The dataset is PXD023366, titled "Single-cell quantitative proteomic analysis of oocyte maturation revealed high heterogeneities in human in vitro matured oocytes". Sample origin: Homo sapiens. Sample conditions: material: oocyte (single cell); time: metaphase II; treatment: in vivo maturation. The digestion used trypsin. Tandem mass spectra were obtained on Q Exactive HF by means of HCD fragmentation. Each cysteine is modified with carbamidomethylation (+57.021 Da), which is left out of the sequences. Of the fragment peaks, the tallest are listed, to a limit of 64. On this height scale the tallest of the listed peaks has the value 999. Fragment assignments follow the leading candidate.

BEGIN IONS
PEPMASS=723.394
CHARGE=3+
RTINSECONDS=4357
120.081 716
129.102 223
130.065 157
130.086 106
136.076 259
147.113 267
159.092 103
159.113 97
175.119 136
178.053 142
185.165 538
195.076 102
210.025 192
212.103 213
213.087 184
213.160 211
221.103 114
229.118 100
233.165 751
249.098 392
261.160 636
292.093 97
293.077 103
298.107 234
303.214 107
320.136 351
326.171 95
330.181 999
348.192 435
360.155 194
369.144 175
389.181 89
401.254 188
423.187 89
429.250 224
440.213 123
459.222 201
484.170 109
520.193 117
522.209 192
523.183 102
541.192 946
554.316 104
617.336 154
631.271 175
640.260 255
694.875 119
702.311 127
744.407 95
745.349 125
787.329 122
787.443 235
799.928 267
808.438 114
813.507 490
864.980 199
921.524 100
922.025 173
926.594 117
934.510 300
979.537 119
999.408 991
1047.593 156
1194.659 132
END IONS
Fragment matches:
175.119 y1
303.214 y2
617.336 y5
787.443 y7
934.510 y8
1047.593 y9
1194.659 y10
694.875 y12^2
744.407 y13^2
808.438 y14^2
864.980 y15^2
921.524 y16^2
212.103 b2
440.213 b4
799.928 y14-17^2
195.076 b2-17
423.187 b4-17
326.171 int. PDL
120.081 F immonium
922.025 y16^2 M+1
First choice: NPDLIQVGHFLFGLANEKR [0.99]
Formula: C99H154N28O27 | Matched intensity: 23% | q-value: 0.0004 | Measured neutral mass: 2167.160 Da | Order not shown by the fragments: N1-P2, G8-H9, G13-L14, A15-E17